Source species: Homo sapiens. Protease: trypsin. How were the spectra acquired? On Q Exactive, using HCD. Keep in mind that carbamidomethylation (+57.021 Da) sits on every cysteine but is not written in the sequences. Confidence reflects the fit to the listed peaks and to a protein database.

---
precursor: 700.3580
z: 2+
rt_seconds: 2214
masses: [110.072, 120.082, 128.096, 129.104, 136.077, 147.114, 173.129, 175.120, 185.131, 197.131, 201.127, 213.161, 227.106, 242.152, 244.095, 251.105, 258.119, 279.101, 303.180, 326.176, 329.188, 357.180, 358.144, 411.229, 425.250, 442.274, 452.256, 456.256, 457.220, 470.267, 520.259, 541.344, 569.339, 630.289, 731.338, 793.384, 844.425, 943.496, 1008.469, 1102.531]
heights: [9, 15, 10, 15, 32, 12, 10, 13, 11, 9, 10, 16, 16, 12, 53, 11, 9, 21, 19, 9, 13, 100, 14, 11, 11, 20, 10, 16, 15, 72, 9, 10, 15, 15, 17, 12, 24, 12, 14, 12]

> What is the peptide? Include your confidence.
VPEMVLTPDDQR (99%)

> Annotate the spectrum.
175.120 y(1), 197.131 b(2), 303.180 y(2), 326.176 b(3), 457.220 b(4), 630.289 y(5), 731.338 y(6), 844.425 y(7), 943.496 y(8)

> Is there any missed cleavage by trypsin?
The peptide contains none.

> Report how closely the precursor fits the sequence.
The mass error is +14.4 ppm, as the calculated m/z is 700.3479.